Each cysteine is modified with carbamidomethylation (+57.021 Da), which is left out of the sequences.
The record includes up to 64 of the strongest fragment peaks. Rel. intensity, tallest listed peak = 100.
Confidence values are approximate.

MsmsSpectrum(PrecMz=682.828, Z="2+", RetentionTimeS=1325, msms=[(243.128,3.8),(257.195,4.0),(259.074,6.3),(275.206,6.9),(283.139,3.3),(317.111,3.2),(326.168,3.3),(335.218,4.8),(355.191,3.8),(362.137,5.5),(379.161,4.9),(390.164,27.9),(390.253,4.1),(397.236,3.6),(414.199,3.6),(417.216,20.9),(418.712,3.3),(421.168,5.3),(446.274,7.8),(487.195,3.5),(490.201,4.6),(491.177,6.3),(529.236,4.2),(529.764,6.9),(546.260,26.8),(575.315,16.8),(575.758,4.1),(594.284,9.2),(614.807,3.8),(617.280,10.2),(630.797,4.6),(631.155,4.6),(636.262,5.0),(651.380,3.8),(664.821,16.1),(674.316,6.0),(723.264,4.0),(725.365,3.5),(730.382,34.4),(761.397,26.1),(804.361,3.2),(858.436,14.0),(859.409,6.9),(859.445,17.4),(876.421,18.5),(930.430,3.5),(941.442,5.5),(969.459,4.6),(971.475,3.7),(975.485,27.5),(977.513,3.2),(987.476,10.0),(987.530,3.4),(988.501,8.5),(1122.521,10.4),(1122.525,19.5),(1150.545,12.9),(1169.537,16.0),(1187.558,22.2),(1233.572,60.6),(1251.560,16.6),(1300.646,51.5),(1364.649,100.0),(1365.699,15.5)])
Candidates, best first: {"IEM[Oxidation]VDWEGNKK": "99%"}
Modifications: oxidation on M3; Chemical formula: C59H93N15O20S; Bonds covered: 8 of 10; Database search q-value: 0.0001; Order not shown by the fragments: G8-N9
Identified fragments:
1364.649	precursor
1233.572	y_10-H2O
390.164	b_3
975.485	y_8
761.397	y_6
1122.525	y_9
876.421	y_7
575.315	y_5
1251.560	y_10
617.280	y_10-H2O++
446.274	y_4
275.206	y_2
859.409	y_7-NH3
491.177	EM[Oxidation]VD internal
674.316	precursor-NH3++
362.137	M[Oxidation]VD internal
257.195	y_2-H2O
487.195	WEGN internal
326.168	b_3-CH4SO

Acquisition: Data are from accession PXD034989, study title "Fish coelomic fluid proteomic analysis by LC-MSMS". Enzyme: trypsin. Tandem mass spectra were obtained on timsTOF Pro.